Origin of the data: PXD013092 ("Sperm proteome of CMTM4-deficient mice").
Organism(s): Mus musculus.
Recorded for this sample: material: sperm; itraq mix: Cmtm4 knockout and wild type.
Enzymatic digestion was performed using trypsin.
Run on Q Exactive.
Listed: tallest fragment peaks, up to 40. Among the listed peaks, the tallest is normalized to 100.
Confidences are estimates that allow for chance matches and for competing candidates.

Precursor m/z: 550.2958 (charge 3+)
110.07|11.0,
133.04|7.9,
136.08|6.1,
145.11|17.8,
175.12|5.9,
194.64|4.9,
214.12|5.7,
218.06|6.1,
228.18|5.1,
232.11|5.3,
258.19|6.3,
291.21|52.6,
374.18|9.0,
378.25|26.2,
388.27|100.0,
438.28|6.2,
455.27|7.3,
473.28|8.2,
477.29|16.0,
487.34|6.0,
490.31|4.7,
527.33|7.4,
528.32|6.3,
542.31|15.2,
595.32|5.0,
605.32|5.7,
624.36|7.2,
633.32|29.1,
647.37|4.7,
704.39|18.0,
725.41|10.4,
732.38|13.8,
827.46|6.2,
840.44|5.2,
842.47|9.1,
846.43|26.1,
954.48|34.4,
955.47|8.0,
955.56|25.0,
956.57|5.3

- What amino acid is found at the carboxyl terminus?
  K = lysine.

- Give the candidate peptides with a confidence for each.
  (itraq4)-LGGTC(cam)VNVGC(cam)VPK(itraq4)
Estimated confidence: near certain
Other contenders: n/a

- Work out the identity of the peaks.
  133.04 is C(cam) immonium; 145.11 is whole tag; 194.64 is y2²⁺; 214.12 is internal-VN; 218.06 is internal-GC(cam); 258.19 is b1; 291.21 is y1; 388.27 is y2; 455.27 is b4-H2O; 473.28 is b4; 487.34 is y3; 605.32 is a5; 633.32 is b5; 647.37 is y4; 704.39 is y5; 732.38 is b6; 846.43 is b7

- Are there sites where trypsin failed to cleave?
  No missed cleavages.

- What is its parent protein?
  Glutathione reductase, mitochondrial (Gsr, P47791), residues 76 to 88.